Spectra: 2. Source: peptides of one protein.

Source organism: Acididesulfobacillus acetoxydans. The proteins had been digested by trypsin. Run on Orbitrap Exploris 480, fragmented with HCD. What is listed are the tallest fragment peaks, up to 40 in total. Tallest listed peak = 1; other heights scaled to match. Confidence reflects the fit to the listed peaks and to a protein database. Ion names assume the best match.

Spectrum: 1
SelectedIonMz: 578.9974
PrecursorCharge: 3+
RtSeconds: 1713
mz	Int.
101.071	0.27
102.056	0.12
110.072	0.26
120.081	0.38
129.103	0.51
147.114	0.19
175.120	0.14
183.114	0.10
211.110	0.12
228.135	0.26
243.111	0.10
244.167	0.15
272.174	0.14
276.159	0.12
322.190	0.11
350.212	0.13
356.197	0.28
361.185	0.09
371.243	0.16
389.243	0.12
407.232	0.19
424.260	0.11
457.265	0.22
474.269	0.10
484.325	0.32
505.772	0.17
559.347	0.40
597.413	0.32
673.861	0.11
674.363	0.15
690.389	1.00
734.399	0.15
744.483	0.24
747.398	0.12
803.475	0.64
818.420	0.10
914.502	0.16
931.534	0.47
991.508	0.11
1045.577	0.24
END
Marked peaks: 120.081 F immonium | 484.325 y4 | 597.413 y5 | 101.071 Q immonium | 110.072 H immonium | 744.483 y6 | 371.243 y3 | 674.363 b12-NH3++ | 734.399 b7 | 272.174 y2 | 175.120 y1 | 102.056 E immonium | 991.508 b9 | 322.190 b3
Candidate: AHLLNGQEQFLLVPR
Estimated probability: 99%

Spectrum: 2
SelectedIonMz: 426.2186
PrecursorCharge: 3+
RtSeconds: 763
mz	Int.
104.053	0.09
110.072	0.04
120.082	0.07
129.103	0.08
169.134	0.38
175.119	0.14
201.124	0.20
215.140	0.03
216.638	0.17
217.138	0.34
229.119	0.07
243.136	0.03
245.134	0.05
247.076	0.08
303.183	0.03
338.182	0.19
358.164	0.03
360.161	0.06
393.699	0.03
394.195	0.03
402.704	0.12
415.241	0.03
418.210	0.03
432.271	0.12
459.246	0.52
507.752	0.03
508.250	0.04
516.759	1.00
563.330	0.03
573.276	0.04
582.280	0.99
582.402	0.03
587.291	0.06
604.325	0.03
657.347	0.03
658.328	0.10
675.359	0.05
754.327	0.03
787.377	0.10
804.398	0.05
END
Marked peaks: 516.759 y9++ | 582.280 y10++ | 459.246 y8++ | 217.138 a2 | 201.124 int. DI-CO | 338.182 y6++ | 216.638 y3++ | 175.119 y1 | 402.704 y7++ | 432.271 y3 | 787.377 y7-NH3 | 658.328 y6-NH3 | 104.053 M immonium | 247.076 int. MD | 229.119 int. DI | 360.161 b3 | 587.291 y5-NH3 | 804.398 y7 | 675.359 y6 | 245.134 b2 | 508.250 y9-NH3++ | 573.276 y10-H2O++ | 393.699 y7-H2O++ | 604.325 y5 | 358.164 int. DIE | 657.347 y6-H2O | 394.195 y7-NH3++ | 507.752 y9-H2O++ | 415.241 y3-NH3 | 215.140 int. IE-CO | 243.136 int. IE
Candidate: IMDIEAGDTRR
Estimated probability: 99%

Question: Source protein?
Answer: Ferredoxin (DEACI_1551, A0A8S0W3F2).

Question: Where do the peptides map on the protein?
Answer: IMDIEAGDTRR (95-105), AHLLNGQEQFLLVPR (366-380).

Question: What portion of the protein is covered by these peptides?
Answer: 26 of 533 residues covered (5%).